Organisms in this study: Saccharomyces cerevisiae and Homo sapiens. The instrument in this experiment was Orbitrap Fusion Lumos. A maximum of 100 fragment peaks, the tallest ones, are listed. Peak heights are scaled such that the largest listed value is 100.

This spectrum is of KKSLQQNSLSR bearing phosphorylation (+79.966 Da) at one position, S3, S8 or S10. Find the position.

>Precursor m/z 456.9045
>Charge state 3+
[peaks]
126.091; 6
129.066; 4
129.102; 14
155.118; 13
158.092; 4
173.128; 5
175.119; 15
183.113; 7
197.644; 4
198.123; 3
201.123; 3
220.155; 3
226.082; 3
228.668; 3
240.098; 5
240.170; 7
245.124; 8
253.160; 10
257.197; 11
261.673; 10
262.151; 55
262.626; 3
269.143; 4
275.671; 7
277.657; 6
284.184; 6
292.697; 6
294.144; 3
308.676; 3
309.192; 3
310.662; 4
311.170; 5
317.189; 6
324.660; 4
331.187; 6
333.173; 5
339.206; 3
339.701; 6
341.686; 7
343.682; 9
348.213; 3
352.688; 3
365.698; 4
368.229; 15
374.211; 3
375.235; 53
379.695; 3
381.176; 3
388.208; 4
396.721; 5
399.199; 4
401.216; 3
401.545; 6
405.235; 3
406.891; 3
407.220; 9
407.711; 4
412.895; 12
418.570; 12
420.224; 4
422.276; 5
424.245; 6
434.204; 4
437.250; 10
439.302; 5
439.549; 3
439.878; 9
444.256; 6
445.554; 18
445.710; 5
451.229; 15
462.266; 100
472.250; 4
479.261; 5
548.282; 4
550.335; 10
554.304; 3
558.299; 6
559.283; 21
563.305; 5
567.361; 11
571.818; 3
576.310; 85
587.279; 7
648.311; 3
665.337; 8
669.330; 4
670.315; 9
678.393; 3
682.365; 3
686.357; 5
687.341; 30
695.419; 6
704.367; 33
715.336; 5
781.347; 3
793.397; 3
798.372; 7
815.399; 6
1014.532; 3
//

The site turns out to be S3: KKS[+79.9663]LQQNSLSR. Checked against y4 at 462.266, y5 at 576.310 and y6 at 704.367: S3 fits, no fit for S8. There is a fit between y2 at 262.151, y4 at 462.266 and y5 at 576.310 and S3, and none between y2 at 262.151, y4 at 462.266 and y5 at 576.310 and S10.

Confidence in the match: 99%
Peak identities: 129.102 b2^2+, 158.092 y1-NH3, 173.128 int(SL-CO), 175.119 y1, 183.113 int(SL-H2O), 201.123 int(SL), 220.155 b4-H3PO4^2+, 240.170 b2-NH3, 245.124 y2-NH3, 257.197 b2, 262.151 y2, 269.143 b4^2+, 284.184 b5-H3PO4^2+, 324.660 b5-NH3^2+, 333.173 b5^2+, 343.682 y6-H2O^2+, 348.213 b6-H3PO4^2+, 352.688 y6^2+, 375.235 y3, 405.235 b7-H3PO4^2+, 407.711 y7-H2O^2+, 424.245 precursor-H3PO4^3+, 439.302 b4-H3PO4, 444.256 y4-H2O, 445.710 b7-NH3^2+, 451.229 precursor-NH3^3+, 462.266 y4, 558.299 y5-H2O, 559.283 y5-NH3, 567.361 b5-H3PO4, 571.818 y10-H3PO4^2+, 576.310 y5, 648.311 b5-NH3, 665.337 b5, 686.357 y6-H2O, 687.341 y6-NH3, 695.419 b6-H3PO4, 704.367 y6, 793.397 b6, 815.399 y7-NH3, 1014.532 y9-H3PO4